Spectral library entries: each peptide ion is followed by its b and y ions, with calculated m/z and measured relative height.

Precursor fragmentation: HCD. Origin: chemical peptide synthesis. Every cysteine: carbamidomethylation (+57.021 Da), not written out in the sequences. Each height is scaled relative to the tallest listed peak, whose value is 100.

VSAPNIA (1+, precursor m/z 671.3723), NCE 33
187.108: 2.0 b2
203.139: 4.0 y2
258.145: 5.0 b3
317.182: 6.0 y3
355.198: 3.0 b4
414.235: 100.0 y4
469.241: 9.0 b5
485.272: 13.0 y5
582.325: 8.0 b6

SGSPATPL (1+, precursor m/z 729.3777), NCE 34
145.061: 3.0 b2
229.155: 100.0 y2
232.093: 8.0 b3
329.146: 5.0 b4
330.202: 28.0 y3
400.183: 17.0 b5
498.292: 13.0 y5
501.230: 34.0 b6
598.283: 1.0 b7

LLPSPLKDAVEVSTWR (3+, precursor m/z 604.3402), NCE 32
175.119: 8.0 y1
227.175: 23.0 b2
275.143: 2.0 y4^2+
324.228: 3.0 b3
324.677: 2.0 y5^2+
361.198: 7.0 y2
462.246: 12.0 y3
549.278: 54.0 y4
595.812: 26.0 y10^2+
648.346: 39.0 y5
652.354: 7.0 y11^2+
700.880: 100.0 y12^2+
744.396: 39.0 y13^2+
777.389: 49.0 y6
792.923: 55.0 y14^2+
876.457: 14.0 y7
935.556: 5.0 b9
947.495: 16.0 y8
1034.625: 2.0 b10
1062.521: 32.0 y9
1163.667: 2.0 b11
1190.616: 15.0 y10
1303.700: 4.0 y11
1400.753: 3.0 y12

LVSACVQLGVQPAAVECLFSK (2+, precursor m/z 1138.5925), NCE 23
630.328: 16.7 b6
758.387: 16.7 b7
783.371: 16.7 y6
871.471: 41.7 b8
882.439: 16.7 y7
928.492: 16.7 b9
953.476: 16.7 y8
1027.560: 41.7 b10
1032.516: 16.7 y19^2+
1121.566: 100.0 y10
1155.619: 50.0 b11
1249.625: 58.3 y11
1348.693: 16.7 y12
1405.714: 58.3 y13
1518.798: 16.7 y14

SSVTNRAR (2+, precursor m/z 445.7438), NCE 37
175.071: 76.3 b2
175.119: 100.0 y1
246.156: 23.7 y2
258.654: 7.9 y4^2+
274.140: 7.9 b3
309.178: 10.5 y5^2+
358.712: 36.8 y6^2+
375.187: 7.9 b4
402.228: 36.8 y7^2+
516.300: 13.2 y4
617.348: 34.2 y5
645.331: 26.3 b6

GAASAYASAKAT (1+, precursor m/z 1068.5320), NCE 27
200.103: 1.0 b3
287.135: 2.0 b4
319.198: 13.0 y3
358.172: 9.0 b5
390.235: 8.0 y4
477.267: 24.0 y5
521.235: 15.0 b6
548.304: 20.0 y6
592.273: 25.0 b7
679.305: 21.0 b8
711.367: 15.0 y7
750.342: 26.0 b9
782.404: 5.0 y8
869.436: 5.0 y9
878.437: 21.0 b10
940.473: 4.0 y10
949.474: 100.0 b11